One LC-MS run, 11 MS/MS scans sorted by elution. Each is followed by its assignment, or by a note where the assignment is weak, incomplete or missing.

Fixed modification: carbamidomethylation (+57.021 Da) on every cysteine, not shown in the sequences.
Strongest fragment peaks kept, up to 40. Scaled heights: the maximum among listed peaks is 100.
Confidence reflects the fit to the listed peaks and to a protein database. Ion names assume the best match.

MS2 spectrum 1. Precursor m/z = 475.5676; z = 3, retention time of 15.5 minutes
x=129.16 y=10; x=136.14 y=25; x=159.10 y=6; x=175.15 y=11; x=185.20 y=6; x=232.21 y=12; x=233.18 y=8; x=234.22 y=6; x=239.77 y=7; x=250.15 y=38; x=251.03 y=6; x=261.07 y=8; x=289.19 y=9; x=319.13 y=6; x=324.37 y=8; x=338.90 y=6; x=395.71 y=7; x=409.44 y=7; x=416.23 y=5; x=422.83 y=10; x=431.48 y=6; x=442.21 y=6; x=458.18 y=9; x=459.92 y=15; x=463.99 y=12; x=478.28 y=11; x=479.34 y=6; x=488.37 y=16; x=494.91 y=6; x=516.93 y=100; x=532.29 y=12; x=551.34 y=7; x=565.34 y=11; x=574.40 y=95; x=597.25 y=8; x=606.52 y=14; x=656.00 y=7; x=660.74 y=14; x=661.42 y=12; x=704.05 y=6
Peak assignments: y(1) +R at 175.15, y(9)++ at 459.92, y(10)++ +G at 488.37, y(11)++ +G at 516.93, y(12)++ +D at 574.40, y(13)++ +Y at 656.00, y(12)-H2O++ at 565.34, b(2)-NH3 at 261.07, a(2) at 250.15, imm Y at 136.14
Proposed peptide: NYDGGGSGATTIRR (prob. 98%)
Explained intensity: 57% | Residues whose order the peaks leave open: G6-R13

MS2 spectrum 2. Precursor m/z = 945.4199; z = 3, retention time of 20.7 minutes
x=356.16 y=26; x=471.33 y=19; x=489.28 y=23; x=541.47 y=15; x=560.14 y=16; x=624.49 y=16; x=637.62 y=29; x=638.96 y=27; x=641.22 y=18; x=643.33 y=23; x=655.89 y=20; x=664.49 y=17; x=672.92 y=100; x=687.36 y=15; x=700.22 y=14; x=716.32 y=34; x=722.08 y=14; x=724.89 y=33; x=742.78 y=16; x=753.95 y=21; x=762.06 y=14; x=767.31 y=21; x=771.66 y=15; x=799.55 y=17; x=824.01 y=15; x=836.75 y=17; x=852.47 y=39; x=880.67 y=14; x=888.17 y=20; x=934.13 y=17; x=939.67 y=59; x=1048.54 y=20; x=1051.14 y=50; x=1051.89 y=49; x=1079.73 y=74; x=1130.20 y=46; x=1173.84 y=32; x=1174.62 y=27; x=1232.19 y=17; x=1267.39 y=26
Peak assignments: no ion series assigned
Proposed peptide: unassigned

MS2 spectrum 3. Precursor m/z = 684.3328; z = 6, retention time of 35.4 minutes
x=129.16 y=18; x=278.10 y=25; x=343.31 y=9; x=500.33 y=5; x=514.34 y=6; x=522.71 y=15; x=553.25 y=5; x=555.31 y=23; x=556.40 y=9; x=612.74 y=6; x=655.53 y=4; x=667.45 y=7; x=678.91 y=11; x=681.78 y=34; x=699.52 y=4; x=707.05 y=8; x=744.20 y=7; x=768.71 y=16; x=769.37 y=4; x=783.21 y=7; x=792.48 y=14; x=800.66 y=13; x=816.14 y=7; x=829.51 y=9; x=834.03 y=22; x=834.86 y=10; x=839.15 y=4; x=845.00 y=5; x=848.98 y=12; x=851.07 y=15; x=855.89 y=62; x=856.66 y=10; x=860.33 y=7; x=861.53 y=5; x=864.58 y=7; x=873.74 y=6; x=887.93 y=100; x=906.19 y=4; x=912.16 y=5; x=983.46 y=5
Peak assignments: no ion series assigned
Proposed peptide: no confident match

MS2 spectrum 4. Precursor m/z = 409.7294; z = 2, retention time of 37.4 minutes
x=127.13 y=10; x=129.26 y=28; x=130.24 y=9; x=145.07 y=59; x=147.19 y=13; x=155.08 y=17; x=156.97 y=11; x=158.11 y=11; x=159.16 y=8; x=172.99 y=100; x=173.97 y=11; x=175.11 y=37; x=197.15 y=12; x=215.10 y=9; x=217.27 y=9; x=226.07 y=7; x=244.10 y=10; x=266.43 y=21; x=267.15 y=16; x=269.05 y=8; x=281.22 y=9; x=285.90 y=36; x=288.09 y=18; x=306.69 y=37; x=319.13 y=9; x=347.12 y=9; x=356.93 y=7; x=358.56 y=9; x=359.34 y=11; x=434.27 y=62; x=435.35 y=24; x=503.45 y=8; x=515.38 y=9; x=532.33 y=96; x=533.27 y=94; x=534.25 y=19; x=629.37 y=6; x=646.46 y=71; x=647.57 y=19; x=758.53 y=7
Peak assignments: y(1) +R at 175.11, y(2) +L at 288.09, y(4) +PF at 532.33, y(5) +N at 646.46, b(2) +AT at 172.99, y(1)-NH3 at 158.11, y(4)-NH3 at 515.38, y(5)-NH3 at 629.37, b(2)-H2O at 155.08, b(3)-H2O at 269.05, a(2) at 145.07, y(5) isotope at 647.57
Proposed peptide: ATNPFLR (prob. 95%)
Explained intensity: 47% | Protein match: Hydroxyacylglutathione hydrolase (gloB, A0AAX3W9S5) | Residues whose order the peaks leave open: A1-T2, P4-F5

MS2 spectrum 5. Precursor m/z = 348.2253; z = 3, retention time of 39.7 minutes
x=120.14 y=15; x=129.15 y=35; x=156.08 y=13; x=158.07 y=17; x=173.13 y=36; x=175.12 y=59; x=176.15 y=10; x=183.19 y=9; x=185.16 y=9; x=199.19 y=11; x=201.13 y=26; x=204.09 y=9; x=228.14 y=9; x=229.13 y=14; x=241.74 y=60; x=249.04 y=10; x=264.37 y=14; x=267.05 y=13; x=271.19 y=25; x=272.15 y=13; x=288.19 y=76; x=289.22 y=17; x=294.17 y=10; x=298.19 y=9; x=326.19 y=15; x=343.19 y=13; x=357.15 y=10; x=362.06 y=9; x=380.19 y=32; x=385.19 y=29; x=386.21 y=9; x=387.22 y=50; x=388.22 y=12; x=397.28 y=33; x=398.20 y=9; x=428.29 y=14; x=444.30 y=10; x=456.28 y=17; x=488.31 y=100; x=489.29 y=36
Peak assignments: y(1) +R at 175.12, y(2) +L at 288.19, y(3) +V at 387.22, y(4) +T at 488.31, y(5)++ +V at 294.17, b(2) +VK at 228.14, b(3) +D at 343.19, b(4) +L at 456.28, y(1)-NH3 at 158.07, y(2)-NH3 at 271.19, b(3)-NH3 at 326.19, y(3) isotope at 388.22, y(4) isotope at 489.29
Proposed peptide: VKDLVTVLR (prob. 95%)
Explained intensity: 48% | Residues whose order the peaks leave open: V1-K2

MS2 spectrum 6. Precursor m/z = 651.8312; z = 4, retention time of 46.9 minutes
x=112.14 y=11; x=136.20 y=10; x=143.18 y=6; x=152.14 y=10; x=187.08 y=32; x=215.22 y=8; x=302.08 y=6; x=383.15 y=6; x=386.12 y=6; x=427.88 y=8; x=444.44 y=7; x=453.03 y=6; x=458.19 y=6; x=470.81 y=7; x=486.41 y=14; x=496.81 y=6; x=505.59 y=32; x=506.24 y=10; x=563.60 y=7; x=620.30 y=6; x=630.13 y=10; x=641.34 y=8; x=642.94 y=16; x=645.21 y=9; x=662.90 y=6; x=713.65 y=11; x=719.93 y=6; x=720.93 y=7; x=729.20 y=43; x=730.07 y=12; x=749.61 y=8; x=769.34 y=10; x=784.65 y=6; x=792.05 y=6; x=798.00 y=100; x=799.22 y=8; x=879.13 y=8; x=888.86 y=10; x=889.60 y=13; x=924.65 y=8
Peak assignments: no ion series assigned
Proposed peptide: no confident match

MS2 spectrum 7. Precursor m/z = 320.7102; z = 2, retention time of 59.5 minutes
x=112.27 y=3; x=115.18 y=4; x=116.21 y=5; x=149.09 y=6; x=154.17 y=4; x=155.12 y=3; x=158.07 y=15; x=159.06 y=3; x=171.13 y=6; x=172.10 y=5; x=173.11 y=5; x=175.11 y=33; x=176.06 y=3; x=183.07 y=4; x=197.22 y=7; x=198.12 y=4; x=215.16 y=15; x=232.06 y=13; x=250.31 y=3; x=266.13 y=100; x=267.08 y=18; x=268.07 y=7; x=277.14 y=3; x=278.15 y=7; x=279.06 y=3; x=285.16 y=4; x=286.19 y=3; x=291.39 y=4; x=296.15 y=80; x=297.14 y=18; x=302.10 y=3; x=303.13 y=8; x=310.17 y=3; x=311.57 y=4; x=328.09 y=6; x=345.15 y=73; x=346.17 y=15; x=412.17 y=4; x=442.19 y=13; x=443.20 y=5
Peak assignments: no ion series assigned
Proposed peptide: unknown

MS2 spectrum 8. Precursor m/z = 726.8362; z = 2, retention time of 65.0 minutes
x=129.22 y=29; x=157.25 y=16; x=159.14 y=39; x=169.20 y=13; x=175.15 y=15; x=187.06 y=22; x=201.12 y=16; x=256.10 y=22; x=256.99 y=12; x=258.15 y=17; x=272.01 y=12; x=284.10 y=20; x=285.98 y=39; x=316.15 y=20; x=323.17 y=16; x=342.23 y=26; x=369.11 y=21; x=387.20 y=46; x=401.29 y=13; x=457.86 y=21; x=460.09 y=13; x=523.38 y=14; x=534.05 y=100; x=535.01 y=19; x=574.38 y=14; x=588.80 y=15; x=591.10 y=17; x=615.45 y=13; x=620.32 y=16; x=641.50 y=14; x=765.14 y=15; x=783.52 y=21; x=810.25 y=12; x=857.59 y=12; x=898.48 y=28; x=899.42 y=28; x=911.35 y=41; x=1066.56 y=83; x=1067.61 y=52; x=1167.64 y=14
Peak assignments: no ion series assigned
Proposed peptide: no peptide assigned

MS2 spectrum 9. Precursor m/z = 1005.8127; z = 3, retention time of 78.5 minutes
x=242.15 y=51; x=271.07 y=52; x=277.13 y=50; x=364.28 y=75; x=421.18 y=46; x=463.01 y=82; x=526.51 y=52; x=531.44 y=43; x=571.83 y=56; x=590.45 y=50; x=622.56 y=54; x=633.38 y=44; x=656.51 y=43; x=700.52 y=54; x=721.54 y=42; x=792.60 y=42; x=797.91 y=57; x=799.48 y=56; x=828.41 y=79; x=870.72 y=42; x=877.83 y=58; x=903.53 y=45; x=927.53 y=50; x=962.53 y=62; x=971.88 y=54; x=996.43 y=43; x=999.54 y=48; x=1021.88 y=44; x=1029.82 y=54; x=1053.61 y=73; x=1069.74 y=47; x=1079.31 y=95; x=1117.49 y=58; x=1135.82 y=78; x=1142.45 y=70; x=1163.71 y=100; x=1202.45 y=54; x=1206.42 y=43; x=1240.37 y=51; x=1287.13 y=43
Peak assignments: no ion series assigned
Proposed peptide: unidentified

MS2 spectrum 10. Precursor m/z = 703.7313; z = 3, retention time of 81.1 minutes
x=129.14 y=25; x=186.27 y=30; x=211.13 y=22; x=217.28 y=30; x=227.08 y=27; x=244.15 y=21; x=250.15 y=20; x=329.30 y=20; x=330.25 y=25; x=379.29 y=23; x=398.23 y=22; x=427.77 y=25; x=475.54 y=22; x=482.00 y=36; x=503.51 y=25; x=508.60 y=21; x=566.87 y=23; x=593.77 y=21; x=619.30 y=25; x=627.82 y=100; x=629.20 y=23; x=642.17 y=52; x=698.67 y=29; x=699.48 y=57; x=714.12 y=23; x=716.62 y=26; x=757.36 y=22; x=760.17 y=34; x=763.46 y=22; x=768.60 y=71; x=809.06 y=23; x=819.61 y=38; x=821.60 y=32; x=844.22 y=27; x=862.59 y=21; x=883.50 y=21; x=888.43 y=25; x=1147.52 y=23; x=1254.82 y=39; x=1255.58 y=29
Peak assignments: y(2) +PK at 244.15, y(6) at 757.36, y(6)++ at 379.29, y(11) at 1254.82, y(11)++ at 627.82, y(14)++ +PLA at 768.60, y(1)-H2O at 129.14, b(11)-H2O++ at 566.87, b(14)-H2O++ at 716.62, a(2) at 217.28, b(2)-H2O or y(2)-NH3 at 227.08
Proposed peptide: MLDTLPLAPPTTTPLFRPK (prob. 90%)
Explained intensity: 34% | Residues whose order the peaks leave open: M1-L5, P6-A8, P9-T13, P14-R17, P18-K19

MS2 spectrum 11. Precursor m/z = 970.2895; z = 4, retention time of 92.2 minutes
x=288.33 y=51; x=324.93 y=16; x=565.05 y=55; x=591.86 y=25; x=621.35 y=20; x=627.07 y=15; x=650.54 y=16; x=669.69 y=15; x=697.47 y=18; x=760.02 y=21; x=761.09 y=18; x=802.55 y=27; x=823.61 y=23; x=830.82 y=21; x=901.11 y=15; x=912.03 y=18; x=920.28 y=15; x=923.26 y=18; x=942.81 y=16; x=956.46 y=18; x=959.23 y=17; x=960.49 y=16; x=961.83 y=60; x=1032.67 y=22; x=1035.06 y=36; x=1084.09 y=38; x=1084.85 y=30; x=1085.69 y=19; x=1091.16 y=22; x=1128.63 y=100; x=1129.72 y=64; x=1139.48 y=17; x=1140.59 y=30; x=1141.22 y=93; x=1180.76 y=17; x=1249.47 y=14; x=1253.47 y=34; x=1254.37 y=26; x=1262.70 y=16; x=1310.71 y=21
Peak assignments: no ion series assigned
Proposed peptide: not identified

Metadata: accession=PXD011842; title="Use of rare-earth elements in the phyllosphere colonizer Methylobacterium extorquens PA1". The analysed material came from Methylorubrum extorquens PA1. For digestion, trypsin was used. Run on Orbitrap Fusion, fragmented with HCD. Fragment masses are of low resolution, good to about 0.5 m/z.